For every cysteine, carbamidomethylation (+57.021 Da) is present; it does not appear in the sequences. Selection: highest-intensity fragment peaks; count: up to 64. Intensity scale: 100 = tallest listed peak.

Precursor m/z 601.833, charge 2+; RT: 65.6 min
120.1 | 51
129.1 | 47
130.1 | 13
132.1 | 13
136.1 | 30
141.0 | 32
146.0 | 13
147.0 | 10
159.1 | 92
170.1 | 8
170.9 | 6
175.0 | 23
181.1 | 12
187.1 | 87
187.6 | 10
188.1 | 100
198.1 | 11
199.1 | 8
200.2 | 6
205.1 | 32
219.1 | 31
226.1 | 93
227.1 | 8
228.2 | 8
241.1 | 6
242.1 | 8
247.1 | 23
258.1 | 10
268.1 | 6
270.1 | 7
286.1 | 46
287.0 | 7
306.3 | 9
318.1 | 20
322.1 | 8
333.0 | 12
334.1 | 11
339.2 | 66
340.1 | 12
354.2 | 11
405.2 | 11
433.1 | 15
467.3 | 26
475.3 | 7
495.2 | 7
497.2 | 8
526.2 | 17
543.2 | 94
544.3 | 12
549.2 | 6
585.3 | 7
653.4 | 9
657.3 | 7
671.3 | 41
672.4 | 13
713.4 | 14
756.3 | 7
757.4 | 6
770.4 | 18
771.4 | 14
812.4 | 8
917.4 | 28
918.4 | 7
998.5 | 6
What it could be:
  GEVFVKPQLW - 0.99
Modifications: none; Calculated monoisotopic mass: 1201.6495 Da; Observed mass: 1201.651 Da; Stretches of unproven order: G1-E2
Assignments: 205.1 -> y1, 318.1 -> y2, 543.2 -> y4, 671.3 -> y5, 770.4 -> y6, 917.4 -> y7, 187.1 -> b2, 286.1 -> b3, 433.1 -> b4, 757.4 -> b7, 998.5 -> b9, 526.2 -> y4-NH3, 653.4 -> y5-H2O, 268.1 -> b3-H2O, 258.1 -> a3, 405.2 -> a4, 120.1 -> imm(F), 544.3 -> y4 isotope, 672.4 -> y5 isotope, 918.4 -> y7 isotope

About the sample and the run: For digestion, trypsin was used. Fragmentation was carried out by HCD. The fragment scans are low resolution (about ±0.5 m/z).